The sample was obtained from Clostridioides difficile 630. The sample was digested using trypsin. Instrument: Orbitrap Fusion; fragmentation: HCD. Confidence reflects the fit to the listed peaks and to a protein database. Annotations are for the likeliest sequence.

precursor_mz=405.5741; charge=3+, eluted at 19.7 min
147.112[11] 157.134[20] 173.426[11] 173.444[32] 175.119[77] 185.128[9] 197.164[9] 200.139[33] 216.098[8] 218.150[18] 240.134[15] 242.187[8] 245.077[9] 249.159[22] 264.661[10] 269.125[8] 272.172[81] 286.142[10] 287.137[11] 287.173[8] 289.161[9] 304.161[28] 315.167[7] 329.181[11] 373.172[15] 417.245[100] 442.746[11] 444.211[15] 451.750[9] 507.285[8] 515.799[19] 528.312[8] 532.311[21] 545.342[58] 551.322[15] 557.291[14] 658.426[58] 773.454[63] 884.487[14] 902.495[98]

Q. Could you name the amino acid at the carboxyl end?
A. Arginine, R.

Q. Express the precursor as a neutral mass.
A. Taking the proton mass 1.00728 off the m/z and then multiplying by 3 gives 1213.700 Da.

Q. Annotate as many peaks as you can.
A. 175.119 is y1; 304.161 is y2; 417.245 is y3; 545.342 is y4; 658.426 is y5; 773.454 is y6; 902.495 is y7; 451.750 is y7++; 515.799 is y8++; 551.322 is y9++; 185.128 is b2; 557.291 is b5; 287.137 is y2-NH3; 528.312 is y4-NH3; 264.661 is y4-NH3++; 884.487 is y7-H2O; 442.746 is y7-H2O++; 507.285 is y8-NH3++; 157.134 is a2; 200.139 is int(AK); 242.187 is int(LK); 245.077 is int(ED); 329.181 is int(AKE); 373.172 is int(KED); 444.211 is int(AKED)

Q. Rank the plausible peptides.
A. IAKEDLKIER
Estimated probability: 0.99
Other candidates: n/a

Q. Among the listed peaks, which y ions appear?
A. y1, y2, y3, y4, y5, y6, y7, y8 and y9.

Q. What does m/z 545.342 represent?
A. m/z 545.342, ion y4, the last 4 residues (KIER), charge 1+.